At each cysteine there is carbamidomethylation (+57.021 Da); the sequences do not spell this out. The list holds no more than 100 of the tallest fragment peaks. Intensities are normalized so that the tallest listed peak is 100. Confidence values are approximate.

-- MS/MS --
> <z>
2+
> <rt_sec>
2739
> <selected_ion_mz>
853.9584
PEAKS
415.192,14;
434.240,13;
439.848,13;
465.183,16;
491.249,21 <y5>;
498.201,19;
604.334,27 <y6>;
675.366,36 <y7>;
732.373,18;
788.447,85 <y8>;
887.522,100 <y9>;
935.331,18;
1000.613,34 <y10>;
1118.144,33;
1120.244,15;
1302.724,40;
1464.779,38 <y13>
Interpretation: IEYDWLVLALGAESK
P(correct): 99%
Modified residues: none; Chemical formula: C80H123N17O24; Precursor error: +5.6 ppm; Matched intensity: 63%; Precursor neutral mass: 1705.902 Da; Order not fixed by the main ion series: I1-E2, Y3-W5, G11-K15

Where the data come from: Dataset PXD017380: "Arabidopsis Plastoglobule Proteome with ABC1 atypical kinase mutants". Sample source (organism): Arabidopsis thaliana. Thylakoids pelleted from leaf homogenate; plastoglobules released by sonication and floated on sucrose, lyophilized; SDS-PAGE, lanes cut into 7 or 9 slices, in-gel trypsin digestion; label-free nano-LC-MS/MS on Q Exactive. Conditions of this sample: strain: Col-0; time: 2.5 weeks growth; medium: soil, 16 hour photoperiod. Digestion protease: trypsin. Measurements were performed with Q Exactive as the instrument.